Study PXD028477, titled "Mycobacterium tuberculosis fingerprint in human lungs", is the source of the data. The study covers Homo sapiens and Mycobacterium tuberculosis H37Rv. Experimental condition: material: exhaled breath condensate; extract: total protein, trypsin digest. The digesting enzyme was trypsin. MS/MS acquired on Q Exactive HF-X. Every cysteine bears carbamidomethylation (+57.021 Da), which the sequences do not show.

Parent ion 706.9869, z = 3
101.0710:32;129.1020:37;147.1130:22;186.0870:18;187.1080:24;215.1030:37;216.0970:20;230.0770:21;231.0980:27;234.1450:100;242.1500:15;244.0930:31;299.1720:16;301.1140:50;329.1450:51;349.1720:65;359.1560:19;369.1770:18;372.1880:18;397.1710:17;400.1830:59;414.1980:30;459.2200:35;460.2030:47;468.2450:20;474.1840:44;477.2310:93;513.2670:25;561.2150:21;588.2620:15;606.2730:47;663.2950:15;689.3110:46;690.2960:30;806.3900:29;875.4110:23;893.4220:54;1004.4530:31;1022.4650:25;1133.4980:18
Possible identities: {"VDNALQSGN(-17.03)SQESVTEQDSK": "toss-up", "VDNALQ(-17.03)SGNSQESVTEQDSK": "long shot", "VDNALQSGNSQ(-17.03)ESVTEQDSK": "long shot"}
Positional isomers that this scan does not fully resolve.
Measured neutral mass: 2117.939 Da
Fragment annotation (top candidate): y1 +K = 147.1130, y2 +S = 234.1450, y3 +D = 349.1720, y4 +Q = 477.2310, y5 +E = 606.2730, y7 +VT = 806.3900, y8 +S = 893.4220, y9 +E = 1022.4650, b2 +VD = 215.1030, b3 +N = 329.1450, b4 +A = 400.1830, b5 +L = 513.2670, y1-H2O = 129.1020, y4-H2O = 459.2200, y4-NH3 = 460.2030, y5-H2O = 588.2620, y6-H2O = 689.3110, y6-NH3 = 690.2960, y8-H2O = 875.4110, y9-H2O = 1004.4530, y10-NH3 = 1133.4980, a2 = 187.1080, a4 = 372.1880, internal NA = 186.0870, internal QS = 216.0970, internal DN = 230.0770, internal TE = 231.0980, internal LQ = 242.1500, internal QD = 244.0930, internal NAL = 299.1720, internal DNA = 301.1140, internal TEQ = 359.1560, internal DNAL = 414.1980, internal TEQD = 474.1840, immonium Q = 101.0710